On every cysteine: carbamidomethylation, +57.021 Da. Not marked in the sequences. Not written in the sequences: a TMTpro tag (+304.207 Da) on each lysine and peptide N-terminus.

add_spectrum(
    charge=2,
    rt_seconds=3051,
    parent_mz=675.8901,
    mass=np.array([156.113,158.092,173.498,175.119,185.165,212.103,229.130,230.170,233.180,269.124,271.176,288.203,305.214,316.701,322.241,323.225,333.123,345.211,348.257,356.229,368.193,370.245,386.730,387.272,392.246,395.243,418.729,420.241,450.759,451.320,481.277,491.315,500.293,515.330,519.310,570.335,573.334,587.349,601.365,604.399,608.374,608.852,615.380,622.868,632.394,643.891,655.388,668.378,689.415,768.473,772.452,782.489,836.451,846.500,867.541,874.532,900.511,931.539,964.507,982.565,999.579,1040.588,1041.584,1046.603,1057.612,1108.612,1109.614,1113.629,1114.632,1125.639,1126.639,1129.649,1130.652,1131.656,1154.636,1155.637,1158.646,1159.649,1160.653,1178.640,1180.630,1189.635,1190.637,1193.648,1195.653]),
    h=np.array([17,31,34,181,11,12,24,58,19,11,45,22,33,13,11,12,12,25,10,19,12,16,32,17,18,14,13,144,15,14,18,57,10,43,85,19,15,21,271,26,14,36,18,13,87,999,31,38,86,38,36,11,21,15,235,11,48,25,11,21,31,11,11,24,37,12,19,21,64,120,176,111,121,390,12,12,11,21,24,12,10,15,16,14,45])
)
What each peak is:
175.119  y1 +R
288.203  y2 +L
387.272  y3 +V
515.330  y4 +Q
931.539  y8
420.241  b1 +D
519.310  b2 +V
632.394  b3 +L
689.415  b4 +G
836.451  b5 +M(+15.99)
964.507  b6 +Q
158.092  y1-NH3
271.176  y2-NH3
370.245  y3-NH3
655.388  y6-CH4SO
768.473  y7-CH4SO
867.541  y8-CH4SO
772.452  b5-CH4SO
900.511  b6-CH4SO
999.579  b7-CH4SO
1158.646  b8-H2O
392.246  a1
491.315  a2
604.399  a3
643.891  p-CH4SO(2+)
333.123  int GM(+15.99)Q
305.214  whole tag
Call: DVLGM(+15.99)QVLR (confidence 99%)
Mods: oxidation on M5
Calculated mass: 1349.7662 Da
Explained intensity: 52%
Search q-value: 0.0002
Protein's organism: Rattus norvegicus
Residues the ladder does not order: none

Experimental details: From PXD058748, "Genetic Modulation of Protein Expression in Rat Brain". The sample comes from Rattus norvegicus. Sample conditions: material: whole brain. The digestion used trypsin. Measured on Orbitrap Fusion (HCD).